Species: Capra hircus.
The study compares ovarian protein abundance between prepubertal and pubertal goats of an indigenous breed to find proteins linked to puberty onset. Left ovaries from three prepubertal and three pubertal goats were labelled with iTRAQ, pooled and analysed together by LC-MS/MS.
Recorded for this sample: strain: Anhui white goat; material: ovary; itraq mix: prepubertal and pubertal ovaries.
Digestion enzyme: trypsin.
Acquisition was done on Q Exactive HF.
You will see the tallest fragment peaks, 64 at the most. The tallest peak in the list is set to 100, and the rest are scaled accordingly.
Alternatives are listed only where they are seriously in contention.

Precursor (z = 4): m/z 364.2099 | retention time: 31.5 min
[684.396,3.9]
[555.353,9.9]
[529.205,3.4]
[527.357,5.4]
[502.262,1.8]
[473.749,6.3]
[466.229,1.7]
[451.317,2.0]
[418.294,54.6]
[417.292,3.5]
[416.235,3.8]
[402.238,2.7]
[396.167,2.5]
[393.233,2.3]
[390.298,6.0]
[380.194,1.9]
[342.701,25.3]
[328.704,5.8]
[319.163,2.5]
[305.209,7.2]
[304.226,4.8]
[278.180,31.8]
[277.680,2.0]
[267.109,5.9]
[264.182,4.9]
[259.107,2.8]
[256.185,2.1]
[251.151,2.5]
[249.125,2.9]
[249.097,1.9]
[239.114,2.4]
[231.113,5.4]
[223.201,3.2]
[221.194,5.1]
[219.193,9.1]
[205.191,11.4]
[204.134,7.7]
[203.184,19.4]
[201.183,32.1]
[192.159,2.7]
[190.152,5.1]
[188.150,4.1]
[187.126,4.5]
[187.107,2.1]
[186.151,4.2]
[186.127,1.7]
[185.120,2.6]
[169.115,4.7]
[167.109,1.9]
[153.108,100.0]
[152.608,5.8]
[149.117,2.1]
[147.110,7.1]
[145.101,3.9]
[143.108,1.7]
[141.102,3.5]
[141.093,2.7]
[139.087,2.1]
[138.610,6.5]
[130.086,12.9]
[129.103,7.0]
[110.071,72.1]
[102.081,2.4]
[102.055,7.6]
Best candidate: [iTRAQ8plex]-LHEFDGK[iTRAQ8plex] (almost certain, 98%)
Monoisotopic mass: 1452.8186 Da; Precursor error: -5.6 ppm; Matched intensity: 41%; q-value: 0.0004; Measured neutral mass: 1452.810 Da; Residues the ladder does not order: none
Ions assigned:
imm. E 102.055
imm. H 110.071
b2 2+ 278.180
whole tag 305.209
b3 2+ 342.701
a1 390.298
b4 2+ 416.235
b1 418.294
y1 451.317
b5 2+ 473.749
b6 2+ 502.262
a2 527.357
internal HEFD 529.205
b2 555.353
b3 684.396